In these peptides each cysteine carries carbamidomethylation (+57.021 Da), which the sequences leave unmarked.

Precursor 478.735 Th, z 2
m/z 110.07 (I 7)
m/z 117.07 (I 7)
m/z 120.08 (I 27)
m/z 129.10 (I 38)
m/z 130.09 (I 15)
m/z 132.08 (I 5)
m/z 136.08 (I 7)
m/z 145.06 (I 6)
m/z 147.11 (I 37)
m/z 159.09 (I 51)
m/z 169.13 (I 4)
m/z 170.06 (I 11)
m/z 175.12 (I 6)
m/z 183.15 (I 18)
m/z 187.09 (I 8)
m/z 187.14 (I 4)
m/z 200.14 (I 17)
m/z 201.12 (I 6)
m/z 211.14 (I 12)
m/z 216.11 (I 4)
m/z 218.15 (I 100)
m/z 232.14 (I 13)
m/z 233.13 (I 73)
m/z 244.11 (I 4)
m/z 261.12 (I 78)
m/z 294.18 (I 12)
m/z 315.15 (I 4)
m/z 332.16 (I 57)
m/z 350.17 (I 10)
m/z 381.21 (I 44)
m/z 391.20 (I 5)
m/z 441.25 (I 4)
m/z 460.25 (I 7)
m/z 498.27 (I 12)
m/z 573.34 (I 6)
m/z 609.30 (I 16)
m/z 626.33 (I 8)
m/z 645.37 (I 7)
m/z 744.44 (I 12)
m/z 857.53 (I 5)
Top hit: SGWQGFFK (very strong, 99%)
Modifications: none
Chemical formula: C47H61N11O11
Calculated monoisotopic mass: 955.4552 Da
Share of listed intensity explained: 30%
Bonds covered: 6 of 7
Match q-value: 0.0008
Observed mass: 955.455 Da
Peak annotations: 159.09 (immonium W) | 129.10 (y1-H2O) | 147.11 (y1) | 120.08 (immonium F) | 609.30 (y5-NH3) | 130.09 (y1-NH3) | 498.27 (y4) | 294.18 (y2) | 626.33 (y5) | 117.07 (a2) | 145.06 (b2) | 441.25 (y3)

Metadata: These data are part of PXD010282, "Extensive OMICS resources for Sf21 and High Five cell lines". Organisms in this study: Spodoptera frugiperda and Trichoplusia ni. Sample conditions: strain: Sf21; material: cells; extract: tryptic peptides, high pH reversed-phase prefractionated; method: MaxQuant Andromeda peak list, HCD FTMS. The sample was digested using trypsin. Processing: isotope clusters collapsed and converted to charge 1; other peaks left as measured.